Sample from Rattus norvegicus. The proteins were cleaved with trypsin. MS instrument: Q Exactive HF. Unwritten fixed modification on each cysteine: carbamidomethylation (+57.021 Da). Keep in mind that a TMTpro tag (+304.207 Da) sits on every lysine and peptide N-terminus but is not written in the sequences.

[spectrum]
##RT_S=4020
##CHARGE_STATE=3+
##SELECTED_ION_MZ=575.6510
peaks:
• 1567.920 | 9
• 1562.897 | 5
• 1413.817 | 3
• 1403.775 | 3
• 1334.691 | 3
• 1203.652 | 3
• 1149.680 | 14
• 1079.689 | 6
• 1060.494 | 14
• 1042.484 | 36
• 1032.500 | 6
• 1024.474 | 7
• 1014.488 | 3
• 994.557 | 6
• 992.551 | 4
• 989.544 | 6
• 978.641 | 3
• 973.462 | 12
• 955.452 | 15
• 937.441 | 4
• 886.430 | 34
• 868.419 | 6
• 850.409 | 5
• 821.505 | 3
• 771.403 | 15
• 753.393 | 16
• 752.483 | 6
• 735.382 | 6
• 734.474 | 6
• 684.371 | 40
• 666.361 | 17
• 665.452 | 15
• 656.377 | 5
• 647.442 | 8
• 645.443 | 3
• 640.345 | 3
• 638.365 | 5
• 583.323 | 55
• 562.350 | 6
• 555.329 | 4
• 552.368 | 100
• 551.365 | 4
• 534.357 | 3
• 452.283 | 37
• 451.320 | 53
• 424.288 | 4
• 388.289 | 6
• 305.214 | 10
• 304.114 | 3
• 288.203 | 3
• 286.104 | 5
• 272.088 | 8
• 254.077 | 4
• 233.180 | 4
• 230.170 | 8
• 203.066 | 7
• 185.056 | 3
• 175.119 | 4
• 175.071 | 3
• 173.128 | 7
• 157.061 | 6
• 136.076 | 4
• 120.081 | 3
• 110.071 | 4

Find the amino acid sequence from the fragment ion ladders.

Precursor m/z 575.6510 at 3+ works out to 1723.931 Da neutral mass.

Reading the y ions from the C-terminus, with water plus a proton (19.018) as the start:
y1 451.320: +432.302 = K(+304.21)
y2 552.368: +101.048 = T
y3 665.452: +113.084 = L/I
y4 752.483: +87.031 = S
Difference between MH+ and the last y ion: 972.46 = a gap, not read here

b series (read from the N-terminus; start 1.007, a proton):
b1 452.283: +451.276 = F with the terminal +304.21
b2 583.323: +131.040 = M
b3 684.371: +101.048 = T
b4 771.403: +87.032 = S
b5 886.430: +115.027 = D
b6 973.462: +87.032 = S
b7 1060.494: +87.032 = S
From the end of the b ladder to the whole peptide (MH+, less water): 646.43 = a gap, not read here

It matches FMTSDSSLTK, which is 1723.931 Da by calculation. The steps do not tell L from I, so the letters chosen there are not shown by the ladders.

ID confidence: very strong
Peak annotations:
imm. F	120.081
internal-SS-H2O	157.061
internal-SS	175.071
internal-SD-H2O	185.056
internal-SD	203.066
internal-TSD-H2O	286.104
internal-TSD	304.114
whole tag	305.214
a1	424.288
y1	451.320
b1	452.283
y2-H2O	534.357
y2	552.368
a2	555.329
b2	583.323
y3-H2O	647.442
a3	656.377
y3	665.452
b3-H2O	666.361
b3	684.371
y4-H2O	734.474
y4	752.483
b4-H2O	753.393
b4	771.403
y5-H2O	821.505
b5-H2O	868.419
b5	886.430
b6-H2O	955.452
b6	973.462
a7	1032.500
b7-H2O	1042.484
b7	1060.494